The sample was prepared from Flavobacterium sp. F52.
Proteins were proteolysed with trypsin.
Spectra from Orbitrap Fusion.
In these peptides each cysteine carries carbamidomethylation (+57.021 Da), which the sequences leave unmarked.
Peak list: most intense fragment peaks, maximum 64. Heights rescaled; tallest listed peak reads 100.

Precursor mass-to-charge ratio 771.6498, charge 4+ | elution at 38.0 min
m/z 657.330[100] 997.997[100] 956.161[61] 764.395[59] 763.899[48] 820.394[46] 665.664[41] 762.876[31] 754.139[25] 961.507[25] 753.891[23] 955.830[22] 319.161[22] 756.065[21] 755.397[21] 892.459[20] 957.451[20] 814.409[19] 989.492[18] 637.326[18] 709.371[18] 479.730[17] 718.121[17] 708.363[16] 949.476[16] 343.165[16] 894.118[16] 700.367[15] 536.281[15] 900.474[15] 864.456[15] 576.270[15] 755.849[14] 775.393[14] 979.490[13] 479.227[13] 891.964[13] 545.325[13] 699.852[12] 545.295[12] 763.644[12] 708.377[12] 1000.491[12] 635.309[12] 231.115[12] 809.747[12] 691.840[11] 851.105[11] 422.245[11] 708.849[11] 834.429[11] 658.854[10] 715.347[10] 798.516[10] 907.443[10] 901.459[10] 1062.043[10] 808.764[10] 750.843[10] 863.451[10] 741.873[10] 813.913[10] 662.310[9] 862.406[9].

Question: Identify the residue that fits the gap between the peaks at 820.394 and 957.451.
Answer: gap=137.057; residue=histidine (H); residue mass=137.059

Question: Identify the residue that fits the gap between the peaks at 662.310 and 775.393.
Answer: Gap: 113.083 | Match: leucine or isoleucine (L/I) | Residue mass: 113.084

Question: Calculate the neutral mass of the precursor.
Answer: First m/z − 1.00728, then × 4: 3082.570 Da.

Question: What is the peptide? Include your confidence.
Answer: AFGKEEISVKPN(+0.98)GVLDNLTLHYPNEAAR
Estimated probability: 95%

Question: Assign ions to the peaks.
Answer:
y6: 657.33
y7: 820.39
y8: 957.45
y8++: 479.23
y12++: 699.85
y14++: 813.91
y15++: 863.45
y16++: 891.96
y17++: 949.48
y18++: 998.00
y18+++: 665.66
y19++: 1062.04
y19+++: 708.36
y23+++: 851.11
y24+++: 894.12
y26+++: 955.83
y27++++: 753.89
b6: 662.31
b7: 775.39
b9: 961.51
b10++: 545.30
b17++: 900.47
b21+++: 755.40
b22+++: 809.75
y18-NH3++: 989.49
b16-H2O++: 834.43
y27++++ isotope: 754.14
y16++ isotope: 892.46
y26+++ isotope: 956.16